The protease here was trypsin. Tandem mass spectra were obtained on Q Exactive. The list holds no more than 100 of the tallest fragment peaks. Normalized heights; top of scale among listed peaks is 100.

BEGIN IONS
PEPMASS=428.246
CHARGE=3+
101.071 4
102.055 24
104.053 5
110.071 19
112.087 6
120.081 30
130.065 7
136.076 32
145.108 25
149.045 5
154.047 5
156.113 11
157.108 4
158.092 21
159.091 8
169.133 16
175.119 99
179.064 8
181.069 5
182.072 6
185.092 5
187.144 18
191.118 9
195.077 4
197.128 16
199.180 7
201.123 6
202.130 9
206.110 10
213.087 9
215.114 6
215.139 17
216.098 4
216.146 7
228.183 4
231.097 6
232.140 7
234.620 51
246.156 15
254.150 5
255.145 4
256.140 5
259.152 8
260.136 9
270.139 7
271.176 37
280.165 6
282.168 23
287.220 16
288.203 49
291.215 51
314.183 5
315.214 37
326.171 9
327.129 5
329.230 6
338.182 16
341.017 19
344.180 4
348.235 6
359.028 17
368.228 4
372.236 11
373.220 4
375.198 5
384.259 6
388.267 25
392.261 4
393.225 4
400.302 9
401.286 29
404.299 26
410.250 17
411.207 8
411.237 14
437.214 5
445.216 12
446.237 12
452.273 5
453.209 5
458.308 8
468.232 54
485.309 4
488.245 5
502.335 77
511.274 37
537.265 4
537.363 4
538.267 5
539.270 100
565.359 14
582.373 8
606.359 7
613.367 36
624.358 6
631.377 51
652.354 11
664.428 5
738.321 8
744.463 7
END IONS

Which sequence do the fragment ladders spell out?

The 3+ precursor at m/z 428.246 corresponds to a neutral mass of 1281.716 Da.

y series, C-terminal end first, starting from the mass of water plus a proton (19.018):
y1 175.119: +156.101 = R
y2 288.203: +113.084 = L/I
y3 401.286: +113.083 = L/I
y4 502.335: +101.049 = T
y5 631.377: +129.042 = E
y6 744.463: +113.086 = L/I
Last y ion to MH+: 538.26 = an unresolved gap

b ladder, starting at 1.007 for a proton, read from the N-terminus:
b1 282.168: +281.161 = H with the terminal +144.10
b2 411.207: +129.039 = E
b3 468.232: +57.025 = G
b4 539.270: +71.038 = A
b5 652.354: +113.084 = L/I

Answer: the peptide is (itraq4)-HEGALETLLR, with calculated mass 1281.716 Da. Telling L from I takes more than these masses.

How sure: high
Annotation:
y1+	175.119
y2+	288.203
y3+	401.286
y4+	502.335
y5+	631.377
y6+	744.463
b1+	282.168
b2+	411.207
b2++	206.110
b3+	468.232
b3++	234.620
b4+	539.270
b4++	270.139
b5+	652.354
y1-H2O+	157.108
y1-NH3+	158.092
y2-NH3+	271.176
y3-NH3+	384.259
y4-NH3+	485.309
y5-H2O+	613.367
a4+	511.274
a5+	624.358
internal TL-CO	187.144
internal TL-H2O	197.128
internal ET-H2O	213.087
internal TL	215.139
internal ET	231.097
internal LET-H2O	326.171
internal LET	344.180
imm. E	102.055
imm. H	110.071
imm. R-NH3	112.087
cleaved tag	145.108